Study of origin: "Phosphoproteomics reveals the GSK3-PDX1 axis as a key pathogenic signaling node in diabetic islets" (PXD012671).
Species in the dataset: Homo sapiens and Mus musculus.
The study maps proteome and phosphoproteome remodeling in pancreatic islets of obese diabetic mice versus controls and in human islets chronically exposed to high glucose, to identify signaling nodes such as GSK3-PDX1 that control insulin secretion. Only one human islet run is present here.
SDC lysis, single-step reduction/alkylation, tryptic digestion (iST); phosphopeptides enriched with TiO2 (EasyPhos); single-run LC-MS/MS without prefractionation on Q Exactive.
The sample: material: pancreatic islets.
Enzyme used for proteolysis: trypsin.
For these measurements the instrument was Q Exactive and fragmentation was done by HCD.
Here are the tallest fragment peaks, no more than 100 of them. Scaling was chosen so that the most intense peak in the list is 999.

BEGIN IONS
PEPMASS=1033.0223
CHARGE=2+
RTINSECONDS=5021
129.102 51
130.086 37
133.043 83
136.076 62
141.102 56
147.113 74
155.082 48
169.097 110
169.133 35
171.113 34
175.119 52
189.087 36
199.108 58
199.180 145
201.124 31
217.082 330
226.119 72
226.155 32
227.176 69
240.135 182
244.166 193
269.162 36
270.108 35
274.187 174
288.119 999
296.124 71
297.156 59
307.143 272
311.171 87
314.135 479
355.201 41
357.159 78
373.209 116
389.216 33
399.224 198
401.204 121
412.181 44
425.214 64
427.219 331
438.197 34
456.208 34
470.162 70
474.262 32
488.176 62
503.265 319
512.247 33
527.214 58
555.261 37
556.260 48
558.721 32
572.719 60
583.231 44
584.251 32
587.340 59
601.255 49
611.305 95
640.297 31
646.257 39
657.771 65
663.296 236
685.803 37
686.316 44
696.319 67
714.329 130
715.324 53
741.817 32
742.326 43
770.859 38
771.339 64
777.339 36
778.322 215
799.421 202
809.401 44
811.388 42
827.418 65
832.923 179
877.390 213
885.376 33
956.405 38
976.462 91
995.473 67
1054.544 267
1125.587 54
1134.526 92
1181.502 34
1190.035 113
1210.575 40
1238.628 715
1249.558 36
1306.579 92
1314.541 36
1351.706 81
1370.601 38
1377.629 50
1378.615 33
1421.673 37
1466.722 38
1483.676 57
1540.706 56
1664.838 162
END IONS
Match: SEALPTDLP(ox)APSAPDLTEPK
Confidence: 90%
Elemental formula: C90H145N21O34
Error: +1.8 ppm
Backbone bonds with an ion: 12 of 19
From protein: Glucosidase 2 subunit beta (PRKCSH, P14314)
Residues: 282-301
Precursor neutral mass: 2064.030 Da
Annotation: y1-H2O = 129.102, y1-NH3 = 130.086, internal AP-CO = 141.102, y1 = 147.113, internal AP = 169.097, internal PT-CO = 171.113, a2 = 189.087, internal PT = 199.108, b2 = 217.082, y2-H2O = 226.155, y2 = 244.166, b3-H2O = 270.108, b3 = 288.119, internal PTD-H2O = 296.124, internal PTD = 314.135, y3-H2O = 355.201, y3 = 373.209, b4 = 401.204, internal LPTD = 427.219, internal PDLTE = 556.260, y5 = 587.340, y12-NH3²⁺ = 611.305, b7-H2O = 696.319, b7 = 714.329, y7 = 799.421, b8-H2O = 809.401, b8 = 827.418, y16²⁺ = 832.923, y10 = 1054.544, y11 = 1125.587, y12 = 1238.628, y13 = 1351.706, y16 = 1664.838